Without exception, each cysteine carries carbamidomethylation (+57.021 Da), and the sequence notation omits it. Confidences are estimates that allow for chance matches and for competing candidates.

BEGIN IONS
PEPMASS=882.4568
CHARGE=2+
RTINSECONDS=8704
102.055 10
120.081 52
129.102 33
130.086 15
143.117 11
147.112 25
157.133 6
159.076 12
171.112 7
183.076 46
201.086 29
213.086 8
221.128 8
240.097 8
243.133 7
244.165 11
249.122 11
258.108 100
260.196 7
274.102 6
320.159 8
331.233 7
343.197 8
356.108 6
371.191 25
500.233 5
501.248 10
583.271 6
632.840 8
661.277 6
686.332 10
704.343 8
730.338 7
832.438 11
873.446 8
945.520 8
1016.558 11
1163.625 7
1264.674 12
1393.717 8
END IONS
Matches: {"[Acetyl]-SAGLETFALKEEDAIK": "near certain"}
Chemical formula: C78H126N18O28
Mass error: +0.1 ppm
Backbone bonds with an ion: 12 of 15
Precursor neutral mass: 1762.899 Da
Residues the ladder does not order: S1-A2, E11-D13
Labelled peaks: a1 = 102.055, imm F = 120.081, y1-H2O = 129.102, y1-NH3 = 130.086, internal GL-CO = 143.117, y1 = 147.112, internal GL = 171.112, b2-H2O = 183.076, b2 = 201.086, internal TF-CO = 221.128, b3-H2O = 240.097, internal LE = 243.133, internal TF = 249.122, b3 = 258.108, y2 = 260.196, internal TFA = 320.159, y3 = 331.233, a4 = 343.197, b4 = 371.191, b5 = 500.233, b6-H2O = 583.271, y11^2+ = 632.840, y6-H2O = 686.332, y6 = 704.343, b7-H2O = 730.338, y7 = 832.438, parent-H2O^2+ = 873.446, y8 = 945.520, y9 = 1016.558, y10 = 1163.625, y11 = 1264.674, y12 = 1393.717

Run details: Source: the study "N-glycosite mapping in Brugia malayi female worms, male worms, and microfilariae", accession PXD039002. Sample organism: Brugia malayi. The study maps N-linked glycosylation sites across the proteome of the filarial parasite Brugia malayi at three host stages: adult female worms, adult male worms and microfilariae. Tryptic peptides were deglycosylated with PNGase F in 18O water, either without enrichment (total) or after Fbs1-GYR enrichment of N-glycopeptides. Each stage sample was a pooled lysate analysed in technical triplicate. Recorded for this sample: material: whole worms; time: adult male; treatment: PNGase F deglycosylation in 18O water; extract: total tryptic peptides (no enrichment). The protein sample was treated with trypsin for digestion. MS/MS acquired on Q Exactive.